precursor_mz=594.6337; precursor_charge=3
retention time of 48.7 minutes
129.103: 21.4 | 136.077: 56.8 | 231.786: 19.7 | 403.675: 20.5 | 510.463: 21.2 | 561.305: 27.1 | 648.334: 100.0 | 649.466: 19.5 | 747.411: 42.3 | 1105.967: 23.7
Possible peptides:
1. VSWDEALAYVSGELSR, about even
Measured neutral mass: 1780.879 Da
Marked peaks:
129.103: 21.4 <unknown> | 136.077: 56.8 <imm Y> | 231.786: 19.7 <unknown> | 403.675: 20.5 <unknown> | 510.463: 21.2 <unknown> | 561.305: 27.1 <y5+> | 648.334: 100.0 <y6+> | 649.466: 19.5 <unknown> | 747.411: 42.3 <y7+> | 1105.967: 23.7 <unknown>

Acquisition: Conditions of this sample: material: cells; genotype: wild type; treatment: electron donor: ethanol; dose: 20 mM; medium: sulfate basal medium with cobalt and vitamin B12; time: mid-exponential phase. Proteins were subjected to digestion with trypsin. How were the spectra acquired? On Orbitrap Exploris 480, using HCD.